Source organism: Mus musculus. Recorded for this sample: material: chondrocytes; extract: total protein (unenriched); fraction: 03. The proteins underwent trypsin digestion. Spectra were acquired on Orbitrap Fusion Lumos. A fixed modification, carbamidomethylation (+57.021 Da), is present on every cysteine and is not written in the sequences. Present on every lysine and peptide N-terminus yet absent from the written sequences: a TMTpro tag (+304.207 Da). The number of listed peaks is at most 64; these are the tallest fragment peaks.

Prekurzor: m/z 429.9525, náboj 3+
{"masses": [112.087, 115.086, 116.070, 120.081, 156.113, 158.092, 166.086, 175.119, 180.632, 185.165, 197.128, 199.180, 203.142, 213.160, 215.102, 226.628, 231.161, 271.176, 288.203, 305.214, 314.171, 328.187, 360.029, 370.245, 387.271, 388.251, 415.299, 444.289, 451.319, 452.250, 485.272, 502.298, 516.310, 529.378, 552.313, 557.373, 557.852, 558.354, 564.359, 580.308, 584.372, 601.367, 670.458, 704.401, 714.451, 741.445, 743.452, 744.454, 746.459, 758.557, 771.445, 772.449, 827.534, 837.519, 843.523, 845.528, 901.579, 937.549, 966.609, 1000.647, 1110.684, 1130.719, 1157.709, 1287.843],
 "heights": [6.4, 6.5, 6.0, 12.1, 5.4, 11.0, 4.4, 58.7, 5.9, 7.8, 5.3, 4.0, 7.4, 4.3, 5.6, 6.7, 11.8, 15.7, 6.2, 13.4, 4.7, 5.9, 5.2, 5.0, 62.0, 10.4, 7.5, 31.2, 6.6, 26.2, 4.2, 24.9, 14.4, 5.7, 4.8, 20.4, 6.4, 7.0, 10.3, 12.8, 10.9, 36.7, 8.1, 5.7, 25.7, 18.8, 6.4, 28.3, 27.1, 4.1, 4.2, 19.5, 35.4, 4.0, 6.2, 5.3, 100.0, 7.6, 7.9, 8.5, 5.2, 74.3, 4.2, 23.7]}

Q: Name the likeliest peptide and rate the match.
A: RLIVDVIR
Conf.: confident

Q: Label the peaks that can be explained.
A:
175.119 y1
288.203 y2
387.271 y3
502.298 y4
601.367 y5
714.451 y6
827.534 y7
231.161 b1(2+)
901.579 b5
1000.647 b6
557.373 b7(2+)
158.092 y1-NH3
271.176 y2-NH3
370.245 y3-NH3
485.272 y4-NH3
670.458 b3-NH3
1287.843 parent
185.165 int(IV-CO)
213.160 int(IV)
215.102 int(VD)
314.171 int(VDV)
328.187 int(IVD)
112.087 imm. R-NH3
305.214 tag ion